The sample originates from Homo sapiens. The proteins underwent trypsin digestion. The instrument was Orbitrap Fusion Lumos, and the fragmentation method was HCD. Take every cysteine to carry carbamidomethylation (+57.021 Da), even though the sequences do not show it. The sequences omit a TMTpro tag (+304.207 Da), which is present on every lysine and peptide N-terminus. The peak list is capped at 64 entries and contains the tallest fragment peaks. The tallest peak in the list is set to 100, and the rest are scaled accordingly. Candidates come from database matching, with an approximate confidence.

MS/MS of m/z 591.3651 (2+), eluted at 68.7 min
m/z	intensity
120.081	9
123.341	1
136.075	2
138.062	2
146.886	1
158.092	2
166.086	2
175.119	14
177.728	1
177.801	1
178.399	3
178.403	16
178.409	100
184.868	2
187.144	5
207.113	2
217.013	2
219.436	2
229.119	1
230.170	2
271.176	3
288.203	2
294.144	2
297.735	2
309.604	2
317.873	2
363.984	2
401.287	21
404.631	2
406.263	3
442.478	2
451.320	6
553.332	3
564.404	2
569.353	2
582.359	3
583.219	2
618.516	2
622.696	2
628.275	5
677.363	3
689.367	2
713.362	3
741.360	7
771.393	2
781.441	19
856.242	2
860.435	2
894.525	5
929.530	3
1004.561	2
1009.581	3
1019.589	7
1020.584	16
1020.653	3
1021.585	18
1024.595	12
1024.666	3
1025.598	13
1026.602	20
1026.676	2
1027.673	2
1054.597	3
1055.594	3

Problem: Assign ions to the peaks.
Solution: 175.119: y1, 288.203: y2, 401.287: y3, 406.263: b1, 553.332: b2, 781.441: b4, 894.525: b5, 158.092: y1-NH3, 271.176: y2-NH3, 582.359: precursor-H2O^2+, 120.081: immonium F

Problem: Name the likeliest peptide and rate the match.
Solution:
#1 TFLDILR, very likely